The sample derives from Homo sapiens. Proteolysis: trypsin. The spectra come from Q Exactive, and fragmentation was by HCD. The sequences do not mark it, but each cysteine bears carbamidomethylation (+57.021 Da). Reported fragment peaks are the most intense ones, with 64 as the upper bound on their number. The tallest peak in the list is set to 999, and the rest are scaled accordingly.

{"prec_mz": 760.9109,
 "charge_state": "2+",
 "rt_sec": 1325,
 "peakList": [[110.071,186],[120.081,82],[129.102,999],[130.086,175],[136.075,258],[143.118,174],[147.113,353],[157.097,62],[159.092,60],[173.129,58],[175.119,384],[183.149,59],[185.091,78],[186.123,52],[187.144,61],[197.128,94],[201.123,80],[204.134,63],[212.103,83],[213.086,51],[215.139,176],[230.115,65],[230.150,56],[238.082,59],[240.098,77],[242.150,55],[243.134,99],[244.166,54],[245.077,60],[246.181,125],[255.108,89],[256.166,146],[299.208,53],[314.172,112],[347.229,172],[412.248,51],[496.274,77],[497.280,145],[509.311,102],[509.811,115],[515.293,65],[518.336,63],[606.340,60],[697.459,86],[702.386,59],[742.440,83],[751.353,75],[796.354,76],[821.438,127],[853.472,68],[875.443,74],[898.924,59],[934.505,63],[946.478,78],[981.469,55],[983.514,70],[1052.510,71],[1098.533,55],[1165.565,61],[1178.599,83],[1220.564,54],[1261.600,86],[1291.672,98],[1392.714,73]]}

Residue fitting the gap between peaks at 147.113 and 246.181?
With a residue mass of 99.068, valine (V) matches the gap of 99.068.

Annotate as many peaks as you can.
129.102 [y1-H2O]; 147.113 [y1]; 130.086 [y1-NH3]; 347.229 [y3]; 821.438 [y8]; 246.181 [y2]; 1291.672 [y12]; 1178.599 [y11]; 1392.714 [y13]; 606.340 [y6]; 230.150 [b2]

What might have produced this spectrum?
KTLDELSQGTTTVK - high, 99%

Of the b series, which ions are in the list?
b2.

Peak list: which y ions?
y1, y2, y3, y6, y8, y11, y12 and y13.

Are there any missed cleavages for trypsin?
n = 1; after K1.

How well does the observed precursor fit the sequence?
The calculated m/z comes out at 760.9120, for an error of -1.4 ppm.